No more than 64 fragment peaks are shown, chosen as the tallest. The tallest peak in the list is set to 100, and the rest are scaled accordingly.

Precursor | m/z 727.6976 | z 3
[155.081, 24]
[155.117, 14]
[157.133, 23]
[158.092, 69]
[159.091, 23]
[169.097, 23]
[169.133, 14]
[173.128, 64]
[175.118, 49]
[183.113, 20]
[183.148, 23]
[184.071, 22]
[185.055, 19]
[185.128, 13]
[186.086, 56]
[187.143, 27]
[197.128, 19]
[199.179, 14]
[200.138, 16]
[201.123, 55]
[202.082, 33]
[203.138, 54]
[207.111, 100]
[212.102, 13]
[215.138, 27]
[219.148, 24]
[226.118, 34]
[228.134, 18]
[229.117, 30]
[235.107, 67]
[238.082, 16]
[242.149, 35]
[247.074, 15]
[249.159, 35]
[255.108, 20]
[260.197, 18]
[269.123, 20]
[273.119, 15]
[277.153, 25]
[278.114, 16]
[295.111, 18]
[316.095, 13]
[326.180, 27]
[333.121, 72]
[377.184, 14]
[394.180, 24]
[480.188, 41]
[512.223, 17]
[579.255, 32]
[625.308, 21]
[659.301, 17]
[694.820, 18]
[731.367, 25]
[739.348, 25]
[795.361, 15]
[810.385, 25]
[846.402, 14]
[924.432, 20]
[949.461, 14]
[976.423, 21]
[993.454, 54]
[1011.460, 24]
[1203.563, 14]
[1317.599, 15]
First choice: NAM[Oxidation]FVPHYNLNANSIIYAL - tentative, 50%; or NAM[Oxidation]FVPHYNLNANSILYAL - tentative, 50%
Measured neutral mass: 2180.071 Da
Annotation under the best match: 158.092 = a2, 185.128 = y2-H2O, 186.086 = b2, 203.138 = y2, 255.108 = internal ANS-H2O, 269.123 = b3-CH4SO, 273.119 = internal ANS, 316.095 = b3-NH3, 333.121 = b3, 394.180 = internal M[Oxidation]FV, 480.188 = b4, 512.223 = internal PHYN, 579.255 = b5, 625.308 = internal PHYNL, 659.301 = b11++, 694.820 = b12++, 739.348 = internal PHYNLN, 795.361 = b14++, 976.423 = b8, 1203.563 = b10, 1317.599 = b11

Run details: Digestion enzyme: trypsin. These are HCD spectra.